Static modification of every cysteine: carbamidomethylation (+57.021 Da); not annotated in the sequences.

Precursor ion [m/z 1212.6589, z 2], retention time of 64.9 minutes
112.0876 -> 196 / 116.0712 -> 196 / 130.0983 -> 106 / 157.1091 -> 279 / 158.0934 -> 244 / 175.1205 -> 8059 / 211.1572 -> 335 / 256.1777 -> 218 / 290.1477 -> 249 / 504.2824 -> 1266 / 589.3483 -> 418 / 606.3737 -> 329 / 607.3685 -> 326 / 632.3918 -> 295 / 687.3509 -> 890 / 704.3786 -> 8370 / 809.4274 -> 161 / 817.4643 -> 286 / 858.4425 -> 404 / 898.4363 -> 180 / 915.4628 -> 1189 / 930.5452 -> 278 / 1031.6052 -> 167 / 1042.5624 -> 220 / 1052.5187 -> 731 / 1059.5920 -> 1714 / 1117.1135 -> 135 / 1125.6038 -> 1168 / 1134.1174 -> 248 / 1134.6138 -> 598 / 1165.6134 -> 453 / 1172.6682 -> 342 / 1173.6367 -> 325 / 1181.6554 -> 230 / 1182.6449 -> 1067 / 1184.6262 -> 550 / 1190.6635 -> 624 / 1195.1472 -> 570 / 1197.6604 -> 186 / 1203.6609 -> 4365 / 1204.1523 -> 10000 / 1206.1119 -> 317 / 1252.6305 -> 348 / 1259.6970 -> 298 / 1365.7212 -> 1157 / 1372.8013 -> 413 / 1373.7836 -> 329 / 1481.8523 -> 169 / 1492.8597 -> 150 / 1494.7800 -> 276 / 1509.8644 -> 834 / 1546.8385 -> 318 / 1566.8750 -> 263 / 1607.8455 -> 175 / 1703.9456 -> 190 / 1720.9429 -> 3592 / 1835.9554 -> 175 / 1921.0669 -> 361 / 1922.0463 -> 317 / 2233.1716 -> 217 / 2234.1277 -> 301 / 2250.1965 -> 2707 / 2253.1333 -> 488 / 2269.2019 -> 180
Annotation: y1 +R (175.1205), y2 +D (290.1477), y4 +TL (504.2824), y7 +PQE (858.4425), y8 +G (915.4628), y9 +H (1052.5187), y10 +L (1165.6134), y11 +S (1252.6305), y12 +L (1365.7212), y13 +E (1494.7800), y14 +L (1607.8455), y15 +L (1720.9429), y16 +D (1835.9554), y20(2+) (1134.6138), b2 +RV (256.1777), b5 +LGY (589.3483), b6 +D (704.3786), b7 +L (817.4643), b8 +L (930.5452), b9 +E (1059.5920), b10 +L (1172.6682), b11 +S (1259.6970), b12 +L (1372.8013), b13 +H (1509.8644), b14 +G (1566.8750), b17 +PQE (1921.0669), b20 +TLD (2250.1965), b20(2+) (1125.6038), y1-H2O (157.1091), y1-NH3 (158.0934), y8-NH3 (898.4363), b6-NH3 (687.3509), b9-NH3 (1042.5624), b20-NH3 (2233.1716), a13 (1481.8523), parent-H2O(2+) (1203.6609), parent-NH3(2+) (1204.1523), Imm-R-NH3 (112.0876)
Peptide: RVLGYDLLELSLHGPQETLDR [99%]
PTMs: none | Elemental formula: C107H174N30O34 | Theoretical neutral mass: 2423.2809 Da | Species: Homo sapiens | Observed mass: 2423.303 Da

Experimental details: Source organism: Homo sapiens. Peptides were generated by digestion with trypsin. Fragmentation used: HCD.